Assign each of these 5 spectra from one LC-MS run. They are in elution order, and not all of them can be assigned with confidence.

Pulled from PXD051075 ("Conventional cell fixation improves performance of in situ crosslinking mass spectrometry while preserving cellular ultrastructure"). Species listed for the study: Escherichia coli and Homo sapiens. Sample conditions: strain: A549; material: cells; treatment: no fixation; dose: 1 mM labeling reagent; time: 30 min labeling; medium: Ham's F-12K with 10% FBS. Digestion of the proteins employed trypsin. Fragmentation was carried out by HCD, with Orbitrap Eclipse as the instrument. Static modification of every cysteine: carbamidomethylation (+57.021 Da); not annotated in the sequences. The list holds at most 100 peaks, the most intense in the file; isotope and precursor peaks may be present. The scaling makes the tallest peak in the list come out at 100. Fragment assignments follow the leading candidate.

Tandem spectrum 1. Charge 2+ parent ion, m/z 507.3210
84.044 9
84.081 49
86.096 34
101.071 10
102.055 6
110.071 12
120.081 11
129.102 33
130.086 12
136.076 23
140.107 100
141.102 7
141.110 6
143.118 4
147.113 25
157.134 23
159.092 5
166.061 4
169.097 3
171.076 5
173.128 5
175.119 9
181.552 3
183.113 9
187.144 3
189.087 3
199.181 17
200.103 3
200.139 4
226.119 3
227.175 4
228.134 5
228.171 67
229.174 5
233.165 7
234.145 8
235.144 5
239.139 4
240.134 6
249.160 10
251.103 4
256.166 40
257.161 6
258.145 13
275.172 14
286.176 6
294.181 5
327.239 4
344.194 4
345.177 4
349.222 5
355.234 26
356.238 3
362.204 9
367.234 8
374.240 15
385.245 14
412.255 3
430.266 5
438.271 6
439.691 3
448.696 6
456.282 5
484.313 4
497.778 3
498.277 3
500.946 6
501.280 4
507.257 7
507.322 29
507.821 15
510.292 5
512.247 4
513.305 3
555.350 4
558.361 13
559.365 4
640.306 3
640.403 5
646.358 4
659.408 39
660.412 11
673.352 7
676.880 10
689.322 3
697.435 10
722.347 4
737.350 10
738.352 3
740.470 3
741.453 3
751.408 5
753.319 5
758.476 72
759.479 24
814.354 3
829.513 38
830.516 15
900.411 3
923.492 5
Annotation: 147.113 y1, 275.172 y2, 374.240 y3, 558.361 y4, 659.408 y5, 758.476 y6, 829.513 y7, 256.166 b2, 355.234 b3, 456.282 b4, 640.403 b5, 129.102 y1-H2O, 130.086 y1-NH3, 257.161 y2-H2O, 258.145 y2-NH3, 740.470 y6-H2O, 741.453 y6-NH3, 239.139 b2-NH3, 438.271 b4-H2O, 157.134 a1, 228.171 a2, 327.239 a3, 507.322 precursor^2+, 200.139 int. VQ-CO, 228.134 int. VQ, 286.176 int. TK[+56.0262], 367.234 int. VTK[+56.0262]-H2O, 385.245 int. VTK[+56.0262], 412.255 int. K[+56.0262]VQ, 484.313 int. VTK[+56.0262]V, 513.305 int. TK[+56.0262]VQ, 84.044 imm(Q-NH3), 84.081 imm(K-NH3), 101.071 imm(Q), 229.174 a2 iso1, 356.238 b3 iso1, 507.821 precursor^2+ iso1, 559.365 y4 iso1, 660.412 y5 iso1, 759.479 y6 iso1, 830.516 y7 iso1
Assignment: K[+56.0262]AVTK[+56.0262]VQK (prob. 90%)
Precursor error: -0.6 ppm; Protein match: Histone H2B type 2-F (H2BC18, Q5QNW6); Residues the ladder does not order: none

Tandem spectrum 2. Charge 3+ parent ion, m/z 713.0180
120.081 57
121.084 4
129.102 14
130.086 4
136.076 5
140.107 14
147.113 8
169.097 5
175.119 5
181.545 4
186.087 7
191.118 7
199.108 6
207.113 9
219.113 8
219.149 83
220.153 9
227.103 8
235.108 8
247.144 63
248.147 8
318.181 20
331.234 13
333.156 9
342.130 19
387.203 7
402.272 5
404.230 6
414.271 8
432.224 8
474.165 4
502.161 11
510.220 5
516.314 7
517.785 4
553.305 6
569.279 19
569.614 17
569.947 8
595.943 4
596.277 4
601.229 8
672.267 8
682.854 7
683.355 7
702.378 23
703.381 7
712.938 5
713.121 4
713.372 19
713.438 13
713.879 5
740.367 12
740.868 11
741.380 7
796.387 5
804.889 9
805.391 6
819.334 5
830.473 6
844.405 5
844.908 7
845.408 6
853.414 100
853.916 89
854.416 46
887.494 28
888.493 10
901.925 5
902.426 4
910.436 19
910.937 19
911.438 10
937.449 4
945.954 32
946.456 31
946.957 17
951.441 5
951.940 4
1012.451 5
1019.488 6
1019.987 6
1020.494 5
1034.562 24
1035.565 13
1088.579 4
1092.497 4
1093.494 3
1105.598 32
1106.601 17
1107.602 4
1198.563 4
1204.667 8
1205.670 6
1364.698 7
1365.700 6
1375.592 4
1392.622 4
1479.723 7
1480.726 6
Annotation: 147.113 y1, 331.234 y2, 402.272 y3, 516.314 y4, 702.378 y6, 830.473 y7, 887.494 y8, 1034.562 y9, 517.785 y9^2+, 1105.598 y10, 553.305 y10^2+, 1204.667 y11, 1364.698 y12, 682.854 y12^2+, 1479.723 y13, 740.367 y13^2+, 804.889 y14^2+, 853.414 y15^2+, 910.436 y16^2+, 945.954 y17^2+, 1019.488 y18^2+, 247.144 b2, 318.181 b3, 432.224 b4, 129.102 y1-H2O, 130.086 y1-NH3, 1088.579 y10-NH3, 844.405 y15-H2O^2+, 844.908 y15-NH3^2+, 901.925 y16-NH3^2+, 937.449 y17-NH3^2+, 219.149 a2, 404.230 a4, 186.087 int. AN, 191.118 int. FA-CO, 199.108 int. PE-CO, 219.113 int. FA, 227.103 int. PE, 333.156 int. FAN, 342.130 int. PED, 502.161 int. PEDC, 601.229 int. PEDCV, 672.267 int. PEDCVA, 120.081 imm(F), 121.084 imm(F) iso1, 220.153 a2 iso1, 248.147 b2 iso1, 683.355 y12^2+ iso1, 703.381 y6 iso1, 740.868 y13^2+ iso1, 805.391 y14^2+ iso1, 845.408 y15-NH3^2+ iso1, 853.916 y15^2+ iso1, 854.416 y15^2+ iso2, 888.493 y8 iso1, 902.426 y16-NH3^2+ iso1, 910.937 y16^2+ iso1, 911.438 y16^2+ iso2, 946.456 y17^2+ iso1, 946.957 y17^2+ iso2, 1019.987 y18^2+ iso1, 1020.494 y18^2+ iso2, 1035.565 y9 iso1, 1106.601 y10 iso1, 1107.602 y10 iso2, 1205.670 y11 iso1, 1365.700 y12 iso1, 1480.726 y13 iso1
Assignment: VFANPEDCVAFGKGENAK[+56.0262]K (prob. 90%)
Precursor error: +0.6 ppm; Protein match: Microsomal glutathione S-transferase 1 (MGST1, P10620); Residues the ladder does not order: G14-E15

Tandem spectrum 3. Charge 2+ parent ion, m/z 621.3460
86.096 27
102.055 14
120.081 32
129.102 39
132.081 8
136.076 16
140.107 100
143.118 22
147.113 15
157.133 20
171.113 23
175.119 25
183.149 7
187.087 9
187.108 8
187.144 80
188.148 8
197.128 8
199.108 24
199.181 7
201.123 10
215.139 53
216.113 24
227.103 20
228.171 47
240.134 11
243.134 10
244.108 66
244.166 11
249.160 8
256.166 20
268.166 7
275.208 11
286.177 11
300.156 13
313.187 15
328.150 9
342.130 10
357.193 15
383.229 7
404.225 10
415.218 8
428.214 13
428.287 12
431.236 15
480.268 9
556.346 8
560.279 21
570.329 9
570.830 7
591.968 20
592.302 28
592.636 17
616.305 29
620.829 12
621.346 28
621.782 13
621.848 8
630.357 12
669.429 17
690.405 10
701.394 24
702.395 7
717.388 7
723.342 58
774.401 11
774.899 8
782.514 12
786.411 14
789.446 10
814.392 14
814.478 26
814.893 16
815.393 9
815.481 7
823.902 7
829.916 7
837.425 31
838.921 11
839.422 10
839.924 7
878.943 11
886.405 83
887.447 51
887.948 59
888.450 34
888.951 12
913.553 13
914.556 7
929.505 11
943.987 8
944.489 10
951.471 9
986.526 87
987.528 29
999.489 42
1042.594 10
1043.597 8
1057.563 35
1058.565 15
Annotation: 175.119 y1, 630.357 y5, 701.394 y6, 814.478 y7, 929.505 y8, 986.526 y9, 1057.563 y10, 256.166 b2, 313.187 b3, 428.214 b4, 951.471 b9-NH3, 157.133 a1, 228.171 a2, 621.346 precursor^2+, 300.156 int. DLA, 86.096 imm(L/I), 102.055 imm(E), 621.848 precursor^2+ iso1, 702.395 y6 iso1, 815.481 y7 iso1, 987.528 y9 iso1, 1058.565 y10 iso1
Assignment: K[+56.0262]AGDLANELVR (prob. 90%)
Precursor error: -0.1 ppm; Protein match: Tensin-3 (TNS3, Q68CZ2); Residues the ladder does not order: N7-V10

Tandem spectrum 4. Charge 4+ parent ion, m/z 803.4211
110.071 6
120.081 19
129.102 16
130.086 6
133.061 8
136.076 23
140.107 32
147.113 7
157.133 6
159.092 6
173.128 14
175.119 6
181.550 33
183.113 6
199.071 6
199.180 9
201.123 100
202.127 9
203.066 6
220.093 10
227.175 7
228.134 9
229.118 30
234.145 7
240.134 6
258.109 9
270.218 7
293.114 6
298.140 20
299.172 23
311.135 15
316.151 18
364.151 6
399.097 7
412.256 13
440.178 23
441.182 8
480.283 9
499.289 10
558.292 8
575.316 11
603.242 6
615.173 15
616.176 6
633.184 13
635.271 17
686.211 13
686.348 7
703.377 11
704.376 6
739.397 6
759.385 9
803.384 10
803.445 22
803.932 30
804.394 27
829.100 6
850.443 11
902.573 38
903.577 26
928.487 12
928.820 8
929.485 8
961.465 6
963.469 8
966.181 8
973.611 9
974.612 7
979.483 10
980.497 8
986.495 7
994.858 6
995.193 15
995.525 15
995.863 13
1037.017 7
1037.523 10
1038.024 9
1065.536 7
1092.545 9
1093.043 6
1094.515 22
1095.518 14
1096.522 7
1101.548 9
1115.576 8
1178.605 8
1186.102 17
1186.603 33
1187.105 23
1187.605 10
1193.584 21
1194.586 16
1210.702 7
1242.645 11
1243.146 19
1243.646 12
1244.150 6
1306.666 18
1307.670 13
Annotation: 147.113 y1, 575.316 y5, 703.377 y6, 850.443 y7, 979.483 y8, 1094.515 y9, 1193.584 y10, 1306.666 y11, 986.495 y17^2+, 1037.017 y18^2+, 1186.102 y21^2+, 1242.645 y22^2+, 994.858 y26^3+, 229.118 b2, 316.151 b3, 129.102 y1-H2O, 130.086 y1-NH3, 558.292 y5-NH3, 686.348 y6-NH3, 298.140 b3-H2O, 201.123 a2, 299.172 int. GIQ, 412.256 int. LNK[+56.0262], 499.289 int. SLNK[+56.0262], 110.071 imm(H), 120.081 imm(F), 202.127 a2 iso1, 704.376 y6 iso1, 995.193 y26^3+ iso1, 995.525 y26^3+ iso2, 995.863 y26^3+ iso3, 1037.523 y18^2+ iso1, 1038.024 y18^2+ iso2, 1095.518 y9 iso1, 1096.522 y9 iso2, 1186.603 y21^2+ iso1, 1187.105 y21^2+ iso2, 1187.605 y21^2+ iso3, 1194.586 y10 iso1, 1243.146 y22^2+ iso1, 1243.646 y22^2+ iso2, 1244.150 y22^2+ iso3, 1307.670 y11 iso1
Assignment: DLSLNK[+56.0262]LGIQTDDKGHIIVDEFQNTNVK (prob. 90%)
Precursor error: -0.5 ppm; Protein match: Glutathione reductase, mitochondrial (GSR, P00390); Residues the ladder does not order: D1-L2, L4-K6, G8-Q10, D12-I17, N24-V27

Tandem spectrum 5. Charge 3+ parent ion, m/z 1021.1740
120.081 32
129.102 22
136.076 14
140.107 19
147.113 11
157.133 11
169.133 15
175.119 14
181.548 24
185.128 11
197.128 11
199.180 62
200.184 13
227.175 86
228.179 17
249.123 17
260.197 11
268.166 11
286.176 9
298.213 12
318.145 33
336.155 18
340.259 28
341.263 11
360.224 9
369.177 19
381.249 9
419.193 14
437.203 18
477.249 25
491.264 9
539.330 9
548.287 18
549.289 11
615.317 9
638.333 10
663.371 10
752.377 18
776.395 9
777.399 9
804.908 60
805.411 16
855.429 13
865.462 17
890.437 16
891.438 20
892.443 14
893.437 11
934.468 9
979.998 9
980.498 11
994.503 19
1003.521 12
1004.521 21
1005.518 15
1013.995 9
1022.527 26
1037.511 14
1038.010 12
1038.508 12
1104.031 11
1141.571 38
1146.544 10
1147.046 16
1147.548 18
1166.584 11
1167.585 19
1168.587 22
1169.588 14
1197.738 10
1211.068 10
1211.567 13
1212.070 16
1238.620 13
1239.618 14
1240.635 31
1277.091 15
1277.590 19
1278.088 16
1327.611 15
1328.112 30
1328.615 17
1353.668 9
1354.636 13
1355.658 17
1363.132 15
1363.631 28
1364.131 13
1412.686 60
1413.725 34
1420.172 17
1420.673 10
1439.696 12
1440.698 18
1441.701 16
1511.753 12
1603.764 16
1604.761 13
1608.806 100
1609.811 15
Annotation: 147.113 y1, 260.197 y2, 477.249 y4, 548.287 y5, 776.395 y7, 891.438 y8, 1004.521 y9, 1167.585 y10, 1238.620 y11, 1439.696 y13, 227.175 b2, 340.259 b3, 855.429 b16^2+, 129.102 y1-H2O, 437.203 y8-H2O^2+, 199.180 a2, 268.166 int. LAT-H2O, 286.176 int. LAT, 298.213 int. LLA, 136.076 imm(Y), 200.184 a2 iso1, 228.179 b2 iso1, 341.263 b3 iso1, 549.289 y5 iso1, 777.399 y7 iso1, 892.443 y8 iso1, 1005.518 y9 iso1, 1168.587 y10 iso1, 1169.588 y10 iso2, 1239.618 y11 iso1, 1440.698 y13 iso1, 1441.701 y13 iso2
Assignment: LLLATMESMNGGKLYSNAYLN[+0.9840]DLAGCIK (prob. 60%); else LLLATMESMNGGKLYSN[+0.9840]AYLNDLAGCIK (prob. 25%)
The fragments leave the site open.
Protein match: Aldehyde dehydrogenase 1A1 (ALDH1A1, P00352)